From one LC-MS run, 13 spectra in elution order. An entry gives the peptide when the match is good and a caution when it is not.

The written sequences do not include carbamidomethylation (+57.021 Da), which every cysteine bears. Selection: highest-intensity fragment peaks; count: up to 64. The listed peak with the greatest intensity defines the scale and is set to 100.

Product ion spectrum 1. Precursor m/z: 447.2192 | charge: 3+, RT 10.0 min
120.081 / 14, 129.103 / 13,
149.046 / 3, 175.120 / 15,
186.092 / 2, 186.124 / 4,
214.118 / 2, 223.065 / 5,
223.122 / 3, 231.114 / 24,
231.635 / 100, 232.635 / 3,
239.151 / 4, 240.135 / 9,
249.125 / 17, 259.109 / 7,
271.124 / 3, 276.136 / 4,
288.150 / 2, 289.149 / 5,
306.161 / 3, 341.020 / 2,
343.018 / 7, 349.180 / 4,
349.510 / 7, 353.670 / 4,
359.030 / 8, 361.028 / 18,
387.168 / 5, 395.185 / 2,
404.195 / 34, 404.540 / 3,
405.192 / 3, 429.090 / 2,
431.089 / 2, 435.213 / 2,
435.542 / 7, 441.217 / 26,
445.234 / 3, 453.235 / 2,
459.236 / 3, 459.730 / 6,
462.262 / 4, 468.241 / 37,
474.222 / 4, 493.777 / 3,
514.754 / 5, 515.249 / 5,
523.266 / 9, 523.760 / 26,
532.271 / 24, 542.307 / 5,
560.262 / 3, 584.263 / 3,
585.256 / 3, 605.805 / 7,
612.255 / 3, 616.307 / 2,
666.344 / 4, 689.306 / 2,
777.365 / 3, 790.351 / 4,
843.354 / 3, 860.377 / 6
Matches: {"EFQKTEDMRR": 0.99}
PTMs: none
Theoretical neutral mass: 1338.6350 Da
Precursor mass error: +0.5 ppm
Matched intensity: 68%
Taxon: Homo sapiens
Order taken from the database: M8-R9
Identified fragments:
  175.120 y(1)
  462.262 y(3)
  231.635 y(3)(2+)
  289.149 y(4)(2+)
  353.670 y(5)(2+)
  404.195 y(6)(2+)
  468.241 y(7)(2+)
  532.271 y(8)(2+)
  605.805 y(9)(2+)
  445.234 y(3)-17
  223.122 y(3)-17(2+)
  560.262 y(4)-17
  689.306 y(5)-17
  790.351 y(6)-17
  395.185 y(6)-18(2+)
  459.236 y(7)-18(2+)
  459.730 y(7)-17(2+)
  523.266 y(8)-18(2+)
  523.760 y(8)-17(2+)
  259.109 b(2)-18
  387.168 b(3)-18
  616.307 b(5)-18
  860.377 b(7)-18
  249.125 a(2)
  441.217 p-18(3+)
  276.136 FQ internal
  288.150 MR internal
  474.222 KTED internal
  120.081 Imm-F

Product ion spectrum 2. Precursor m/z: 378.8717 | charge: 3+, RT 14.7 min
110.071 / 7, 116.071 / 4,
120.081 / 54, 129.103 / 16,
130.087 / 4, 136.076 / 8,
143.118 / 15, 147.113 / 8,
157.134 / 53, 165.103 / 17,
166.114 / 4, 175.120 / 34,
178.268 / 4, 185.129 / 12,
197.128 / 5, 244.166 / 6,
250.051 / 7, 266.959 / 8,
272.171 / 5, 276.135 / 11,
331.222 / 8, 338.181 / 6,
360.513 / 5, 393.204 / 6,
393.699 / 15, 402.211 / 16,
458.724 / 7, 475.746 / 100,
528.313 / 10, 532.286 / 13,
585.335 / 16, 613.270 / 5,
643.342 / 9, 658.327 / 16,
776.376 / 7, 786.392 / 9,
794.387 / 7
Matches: {"ALFQNTERR": 0.99}
PTMs: none
Theoretical neutral mass: 1133.5942 Da
Precursor mass error: -0.8 ppm
Matched intensity: 65%
Taxon: Homo sapiens
Order taken from the database: N5-E7
Identified fragments:
  175.120 y(1)
  331.222 y(2)
  166.114 y(2)(2+)
  338.181 y(5)(2+)
  402.211 y(6)(2+)
  475.746 y(7)(2+)
  532.286 y(8)(2+)
  185.129 b(2)
  393.204 y(6)-18(2+)
  393.699 y(6)-17(2+)
  658.327 b(6)-17
  157.134 a(2)
  276.135 FQ internal
  120.081 Imm-F

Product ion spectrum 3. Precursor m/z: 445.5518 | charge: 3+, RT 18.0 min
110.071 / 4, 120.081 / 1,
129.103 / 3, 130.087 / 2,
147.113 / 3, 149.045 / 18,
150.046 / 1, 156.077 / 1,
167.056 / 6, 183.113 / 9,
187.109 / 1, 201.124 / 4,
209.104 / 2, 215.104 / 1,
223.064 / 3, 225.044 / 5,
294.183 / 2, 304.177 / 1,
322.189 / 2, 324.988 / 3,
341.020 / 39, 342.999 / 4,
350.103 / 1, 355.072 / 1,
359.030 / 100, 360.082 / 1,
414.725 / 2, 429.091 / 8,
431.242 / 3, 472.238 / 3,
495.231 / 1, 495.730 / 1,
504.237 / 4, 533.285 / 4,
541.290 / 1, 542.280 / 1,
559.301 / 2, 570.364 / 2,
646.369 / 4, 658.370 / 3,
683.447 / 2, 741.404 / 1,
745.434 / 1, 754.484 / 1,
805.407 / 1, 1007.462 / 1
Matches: {"EVVDSM[Oxidation]VQHFK": 0.90}
PTMs: oxidation on M6
Theoretical neutral mass: 1333.6336 Da
Precursor mass error: -0.0 ppm
Matched intensity: 16%
Taxon: Homo sapiens
Order taken from the database: E1-V3, D4-S5
Identified fragments:
  147.113 y(1)
  294.183 y(2)
  431.242 y(3)
  559.301 y(4)
  658.370 y(5)
  805.407 y(6)
  1007.462 y(8)
  504.237 y(8)(2+)
  129.103 y(1)-18
  130.087 y(1)-17
  541.290 y(4)-18
  542.280 y(4)-17
  741.404 y(6)-64
  472.238 y(8)-64(2+)
  495.231 y(8)-18(2+)
  201.124 a(2)
  110.071 Imm-H
  120.081 Imm-F
  495.730 y(8)-18(2+) isotope
Another precursor seems to contribute: HAIPNLVK/2 at m/z 446.27, with b(2) 209.104, b(3) 322.189, b(5) 533.285, y(5) 570.364, b(6) 646.369, y(6) 683.447, b(7) 745.434, y(7) 754.484

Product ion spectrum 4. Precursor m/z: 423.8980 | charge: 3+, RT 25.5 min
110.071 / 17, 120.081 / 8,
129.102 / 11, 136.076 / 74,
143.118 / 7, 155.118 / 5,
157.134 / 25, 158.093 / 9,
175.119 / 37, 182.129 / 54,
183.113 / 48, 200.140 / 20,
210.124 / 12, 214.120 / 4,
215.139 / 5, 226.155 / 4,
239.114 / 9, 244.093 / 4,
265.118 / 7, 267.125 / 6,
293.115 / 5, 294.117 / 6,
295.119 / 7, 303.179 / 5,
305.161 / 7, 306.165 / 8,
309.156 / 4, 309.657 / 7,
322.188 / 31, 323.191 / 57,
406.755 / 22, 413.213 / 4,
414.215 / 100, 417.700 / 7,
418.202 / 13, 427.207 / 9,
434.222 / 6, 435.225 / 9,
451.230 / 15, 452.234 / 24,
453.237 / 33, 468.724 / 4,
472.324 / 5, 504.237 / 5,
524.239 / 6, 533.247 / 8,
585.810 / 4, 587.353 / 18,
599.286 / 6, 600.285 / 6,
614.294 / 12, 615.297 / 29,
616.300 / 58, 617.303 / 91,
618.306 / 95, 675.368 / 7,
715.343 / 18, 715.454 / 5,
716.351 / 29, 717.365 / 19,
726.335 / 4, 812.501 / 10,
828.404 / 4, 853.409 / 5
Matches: {"VNEDPKDALLR": 0.90}
PTMs: none
Theoretical neutral mass: 1268.6725 Da
Precursor mass error: -0.2 ppm
Matched intensity: 10%
Taxon: Homo sapiens
Order taken from the database: E3-D4, A8-L10
Identified fragments:
  175.119 y(1)
  472.324 y(4)
  587.353 y(5)
  715.454 y(6)
  812.501 y(7)
  406.755 y(7)(2+)
  585.810 y(10)(2+)
  214.120 b(2)
  158.093 y(1)-17

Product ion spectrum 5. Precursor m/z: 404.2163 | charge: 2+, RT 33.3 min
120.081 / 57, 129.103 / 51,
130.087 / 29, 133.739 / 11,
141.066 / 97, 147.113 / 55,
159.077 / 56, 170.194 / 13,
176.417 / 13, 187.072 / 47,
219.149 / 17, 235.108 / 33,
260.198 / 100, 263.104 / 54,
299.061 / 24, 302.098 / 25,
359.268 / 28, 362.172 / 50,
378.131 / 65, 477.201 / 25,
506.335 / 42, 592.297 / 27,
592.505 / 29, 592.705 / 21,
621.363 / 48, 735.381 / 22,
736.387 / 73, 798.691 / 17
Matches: {"ADDFVLK": 0.99}
PTMs: none
Theoretical neutral mass: 806.4174 Da
Precursor mass error: +0.8 ppm
Matched intensity: 74%
Taxon: Homo sapiens
Order taken from the database: none
Identified fragments:
  147.113 y(1)
  260.198 y(2)
  359.268 y(3)
  506.335 y(4)
  621.363 y(5)
  736.387 y(6)
  187.072 b(2)
  302.098 b(3)
  129.103 y(1)-18
  130.087 y(1)-17
  159.077 a(2)
  235.108 DF-28 internal
  263.104 DF internal
  362.172 DFV internal
  378.131 DDF internal
  477.201 DDFV internal
  120.081 Imm-F

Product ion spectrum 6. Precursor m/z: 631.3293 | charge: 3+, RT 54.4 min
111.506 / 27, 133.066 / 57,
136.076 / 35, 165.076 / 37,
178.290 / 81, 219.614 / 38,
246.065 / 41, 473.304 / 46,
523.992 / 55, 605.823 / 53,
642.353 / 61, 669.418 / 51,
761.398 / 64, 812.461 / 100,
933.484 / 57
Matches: {"RVGDTLLGM[Oxidation]ATQCVQVK": 0.90}
PTMs: oxidation on M9
Theoretical neutral mass: 1890.9656 Da
Precursor mass error: +0.3 ppm
Matched intensity: 41%
Order taken from the database: R1-L6, L7-G8, A10-T11, Q12-C13, V14-K17
Identified fragments:
  473.304 y(4)
  761.398 y(6)
  933.484 y(8)
  642.353 b(6)
  812.461 b(8)

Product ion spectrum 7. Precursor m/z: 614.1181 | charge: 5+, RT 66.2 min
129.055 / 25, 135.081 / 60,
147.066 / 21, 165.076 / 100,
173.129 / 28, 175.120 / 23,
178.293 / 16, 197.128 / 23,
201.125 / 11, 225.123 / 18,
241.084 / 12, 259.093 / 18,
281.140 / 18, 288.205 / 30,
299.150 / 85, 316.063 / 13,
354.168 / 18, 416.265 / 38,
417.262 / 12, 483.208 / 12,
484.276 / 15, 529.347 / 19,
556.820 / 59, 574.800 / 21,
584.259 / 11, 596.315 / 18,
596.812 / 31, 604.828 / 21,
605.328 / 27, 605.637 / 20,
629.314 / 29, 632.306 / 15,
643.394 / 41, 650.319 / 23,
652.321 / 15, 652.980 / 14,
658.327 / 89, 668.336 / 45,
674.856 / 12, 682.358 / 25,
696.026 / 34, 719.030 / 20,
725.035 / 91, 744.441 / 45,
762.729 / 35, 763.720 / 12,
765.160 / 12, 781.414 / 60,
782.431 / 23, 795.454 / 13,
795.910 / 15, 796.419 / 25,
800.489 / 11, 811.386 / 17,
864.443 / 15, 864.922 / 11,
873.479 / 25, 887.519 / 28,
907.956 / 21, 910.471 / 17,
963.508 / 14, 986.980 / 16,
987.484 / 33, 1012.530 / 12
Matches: {"VPAEPSSLLSLSASHNQLSHTDLELHQR": 0.99}
PTMs: none
Theoretical neutral mass: 3065.5530 Da
Precursor mass error: +0.4 ppm
Matched intensity: 39%
Taxon: Homo sapiens
Order taken from the database: V1-P2, A3-S7, H15-N16, L18-S19, H20-T21, E24-Q27
Identified fragments:
  175.120 y(1)
  682.358 y(5)
  795.454 y(6)
  910.471 y(7)
  574.800 y(9)(2+)
  674.856 y(11)(2+)
  864.443 y(14)(2+)
  907.956 y(15)(2+)
  605.637 y(15)(3+)
  629.314 y(16)(3+)
  986.980 y(17)(2+)
  658.327 y(17)(3+)
  696.026 y(18)(3+)
  725.035 y(19)(3+)
  762.729 y(20)(3+)
  197.128 b(2)
  668.336 b(7)
  781.414 b(8)
  795.910 b(16)(2+)
  650.319 b(7)-18
  963.508 b(10)-18
  987.484 y(17)(2+) isotope

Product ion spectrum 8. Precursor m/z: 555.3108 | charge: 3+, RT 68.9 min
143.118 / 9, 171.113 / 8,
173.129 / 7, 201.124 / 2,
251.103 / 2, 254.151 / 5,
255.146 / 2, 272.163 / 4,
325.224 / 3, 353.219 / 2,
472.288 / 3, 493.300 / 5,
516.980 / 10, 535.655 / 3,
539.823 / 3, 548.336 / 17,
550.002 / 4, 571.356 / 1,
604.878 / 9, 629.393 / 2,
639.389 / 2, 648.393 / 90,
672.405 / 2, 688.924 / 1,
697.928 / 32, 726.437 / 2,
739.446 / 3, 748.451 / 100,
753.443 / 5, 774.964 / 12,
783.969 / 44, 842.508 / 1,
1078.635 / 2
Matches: {"DYQPGITFIVVQKR": 0.60}
Identified fragments:
  629.393 y(11)(2+)
  774.964 y(13)(2+)
  251.103 a(2)

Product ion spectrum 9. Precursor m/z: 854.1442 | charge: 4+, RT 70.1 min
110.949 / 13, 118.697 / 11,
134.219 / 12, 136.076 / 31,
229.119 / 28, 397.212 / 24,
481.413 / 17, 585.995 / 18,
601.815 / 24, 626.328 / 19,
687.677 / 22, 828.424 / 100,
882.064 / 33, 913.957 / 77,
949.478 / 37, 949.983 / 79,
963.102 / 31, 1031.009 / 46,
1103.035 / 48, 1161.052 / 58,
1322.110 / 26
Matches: {"IDVSINECYDGSYAGNPQDIHRQPGFAFSR": 0.90}
PTMs: only the fixed ones
Theoretical neutral mass: 3412.5531 Da
Precursor mass error: -1.6 ppm
Matched intensity: 69%
Taxon: Homo sapiens
Order taken from the database: I1-D2, V3-D10, G11-S12, G15-N16, P17-I20, H21-R30
Identified fragments:
  601.815 y(10)(2+)
  828.424 y(14)(2+)
  913.957 y(16)(2+)
  949.478 y(17)(2+)
  1031.009 y(18)(2+)
  687.677 y(18)(3+)
  1103.035 y(20)(2+)
  229.119 b(2)
  397.212 b(4)-18
  136.076 Imm-Y
  949.983 y(17)(2+) isotope

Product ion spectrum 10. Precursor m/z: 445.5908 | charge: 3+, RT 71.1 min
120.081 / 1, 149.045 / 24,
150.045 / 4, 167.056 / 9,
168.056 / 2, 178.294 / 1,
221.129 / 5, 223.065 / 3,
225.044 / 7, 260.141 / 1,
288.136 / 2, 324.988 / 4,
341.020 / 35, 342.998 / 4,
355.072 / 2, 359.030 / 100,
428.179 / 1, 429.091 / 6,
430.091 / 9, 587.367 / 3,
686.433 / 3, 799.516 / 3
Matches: {"TFTWLVGKINR": 0.90}
PTMs: none
Theoretical neutral mass: 1333.7507 Da
Precursor mass error: -0.1 ppm
Matched intensity: 6%
Taxon: Homo sapiens
Order taken from the database: T1-W4, G7-R11
Identified fragments:
  587.367 y(5)
  686.433 y(6)
  799.516 y(7)
  221.129 a(2)
  120.081 Imm-F

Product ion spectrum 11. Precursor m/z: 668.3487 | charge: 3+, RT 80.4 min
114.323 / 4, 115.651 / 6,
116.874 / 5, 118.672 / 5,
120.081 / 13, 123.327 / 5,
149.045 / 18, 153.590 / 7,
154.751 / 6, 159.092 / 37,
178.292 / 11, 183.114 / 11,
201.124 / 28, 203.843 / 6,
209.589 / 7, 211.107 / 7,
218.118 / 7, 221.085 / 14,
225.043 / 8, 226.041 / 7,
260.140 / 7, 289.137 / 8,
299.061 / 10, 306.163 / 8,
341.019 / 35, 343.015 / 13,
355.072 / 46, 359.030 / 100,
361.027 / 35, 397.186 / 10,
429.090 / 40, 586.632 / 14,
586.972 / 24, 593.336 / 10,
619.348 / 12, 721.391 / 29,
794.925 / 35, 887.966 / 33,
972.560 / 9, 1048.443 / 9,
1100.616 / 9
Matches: {"EVWFGFHQSVRPSLWK": 0.90}
PTMs: none
Theoretical neutral mass: 2002.0214 Da
Precursor mass error: +1.5 ppm
Matched intensity: 32%
Taxon: Homo sapiens
Order taken from the database: E1-V2, G5-F6, S9-K16
Identified fragments:
  972.560 y(8)
  1100.616 y(9)
  619.348 y(10)(2+)
  721.391 y(12)(2+)
  794.925 y(13)(2+)
  887.966 y(14)(2+)
  211.107 b(2)-18
  397.186 b(3)-18
  201.124 a(2)
  120.081 Imm-F
  159.092 Imm-W

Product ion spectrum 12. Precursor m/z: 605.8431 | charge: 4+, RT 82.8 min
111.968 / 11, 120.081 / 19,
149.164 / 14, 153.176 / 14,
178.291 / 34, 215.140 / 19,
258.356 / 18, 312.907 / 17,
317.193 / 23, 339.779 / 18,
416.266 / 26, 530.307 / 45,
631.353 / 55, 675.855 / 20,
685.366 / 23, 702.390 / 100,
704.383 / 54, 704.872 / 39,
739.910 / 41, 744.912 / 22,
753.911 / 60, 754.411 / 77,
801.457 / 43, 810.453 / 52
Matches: {"EITLKGFRNGSFGVLVATNVAAR": 0.90}
PTMs: none
Theoretical neutral mass: 2419.3336 Da
Precursor mass error: +4.0 ppm
Matched intensity: 76%
Taxon: Homo sapiens
Order taken from the database: E1-F12, A21-R23
Identified fragments:
  317.193 y(3)
  416.266 y(4)
  530.307 y(5)
  631.353 y(6)
  702.390 y(7)
  801.457 y(8)
  675.855 b(12)(2+)
  704.383 b(13)(2+)
  753.911 b(14)(2+)
  810.453 b(15)(2+)
  685.366 y(7)-17
  744.912 b(14)-18(2+)
  215.140 a(2)
  120.081 Imm-F
  754.411 b(14)(2+) isotope

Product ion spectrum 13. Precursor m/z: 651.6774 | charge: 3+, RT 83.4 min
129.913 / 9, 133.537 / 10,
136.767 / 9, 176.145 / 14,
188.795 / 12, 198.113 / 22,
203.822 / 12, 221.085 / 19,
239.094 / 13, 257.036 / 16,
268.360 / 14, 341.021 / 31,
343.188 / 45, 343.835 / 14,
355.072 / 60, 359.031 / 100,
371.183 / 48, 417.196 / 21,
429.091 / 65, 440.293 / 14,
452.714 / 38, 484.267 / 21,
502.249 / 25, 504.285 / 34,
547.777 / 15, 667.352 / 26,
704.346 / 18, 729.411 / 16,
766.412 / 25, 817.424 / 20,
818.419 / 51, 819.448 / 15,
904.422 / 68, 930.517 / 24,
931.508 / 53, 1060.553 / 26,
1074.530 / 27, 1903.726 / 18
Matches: {"M[Oxidation]SDRVDLAVAIVYPLM[Oxidation]K": 0.90}
PTMs: oxidation on M1 and oxidation on M16
Theoretical neutral mass: 1952.0111 Da
Precursor mass error: -0.4 ppm
Matched intensity: 25%
Taxon: Homo sapiens
Order taken from the database: M1-L7, P14-K17
Identified fragments:
  504.285 y(4)
  667.352 y(5)
  766.412 y(6)
  417.196 b(7)(2+)
  904.422 b(8)
  452.714 b(8)(2+)
  502.249 b(9)(2+)
  1074.530 b(10)

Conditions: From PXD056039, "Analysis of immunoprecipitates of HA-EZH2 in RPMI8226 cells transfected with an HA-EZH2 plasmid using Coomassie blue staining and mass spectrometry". Derived from Homo sapiens. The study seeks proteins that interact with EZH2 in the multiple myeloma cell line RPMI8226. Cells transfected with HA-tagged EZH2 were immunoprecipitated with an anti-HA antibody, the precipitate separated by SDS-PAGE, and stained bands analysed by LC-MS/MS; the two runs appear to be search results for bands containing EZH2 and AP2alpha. Anti-HA immunoprecipitation from HA-EZH2-transfected RPMI8226 cells; SDS-PAGE, Coomassie-stained bands excised, reduced/alkylated, trypsin digested; nano-LC-MS/MS on LTQ Orbitrap with 1100 HPLC. Sample details: strain: RPMI8226; material: myeloma cell line immunoprecipitate; genotype: transfected with HA-EZH2 plasmid; treatment: anti-HA immunoprecipitation (bait HA-EZH2); extract: anti-HA immunoprecipitate, SDS-PAGE gel band, trypsin digest. The digestion used trypsin. Data were collected with HCD fragmentation on LTQ Orbitrap.